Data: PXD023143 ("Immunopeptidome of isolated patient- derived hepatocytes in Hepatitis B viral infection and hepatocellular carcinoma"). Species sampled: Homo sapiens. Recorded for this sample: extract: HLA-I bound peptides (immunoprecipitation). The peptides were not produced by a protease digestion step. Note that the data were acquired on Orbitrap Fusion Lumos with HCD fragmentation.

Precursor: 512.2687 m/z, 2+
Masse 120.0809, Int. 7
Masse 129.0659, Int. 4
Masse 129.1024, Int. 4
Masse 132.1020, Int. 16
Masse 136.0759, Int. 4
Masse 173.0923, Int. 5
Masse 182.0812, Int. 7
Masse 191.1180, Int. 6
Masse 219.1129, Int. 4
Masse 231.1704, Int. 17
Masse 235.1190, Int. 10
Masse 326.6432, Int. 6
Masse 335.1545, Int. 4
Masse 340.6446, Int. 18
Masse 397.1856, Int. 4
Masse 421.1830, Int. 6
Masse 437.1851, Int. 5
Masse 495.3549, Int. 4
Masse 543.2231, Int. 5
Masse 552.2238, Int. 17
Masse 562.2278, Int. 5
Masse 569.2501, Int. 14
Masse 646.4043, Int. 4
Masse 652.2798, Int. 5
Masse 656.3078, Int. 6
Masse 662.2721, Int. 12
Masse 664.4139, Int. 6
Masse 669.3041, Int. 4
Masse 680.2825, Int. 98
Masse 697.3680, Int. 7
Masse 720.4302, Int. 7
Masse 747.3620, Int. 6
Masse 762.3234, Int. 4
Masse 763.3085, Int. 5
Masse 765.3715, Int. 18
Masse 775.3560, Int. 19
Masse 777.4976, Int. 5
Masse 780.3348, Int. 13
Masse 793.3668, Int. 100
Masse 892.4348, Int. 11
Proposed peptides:
  HPADMQLVL: firm
PTMs: none | Molecular formula: C45H74N12O13S | Monoisotopic mass: 1022.5219 Da | Precursor error: +0.9 ppm | Cleavages seen: 6 of 8 | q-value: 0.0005 | Species: Homo sapiens | Observed mass: 1022.523 Da | Stretches of unproven order: H1-P2, A3-D4
Assignments: y1 (132.1020) | y2 (231.1704) | b2 (235.1190) | b6^2 (340.6446) | b7^2 (397.1856) | b4 (421.1830) | PADMQ internal (543.2231) | b5 (552.2238) | PADMQL internal (656.3078) | b6-18 (662.2721) | b6 (680.2825) | a7 (765.3715) | b7-18 (775.3560) | b7 (793.3668) | b8 (892.4348)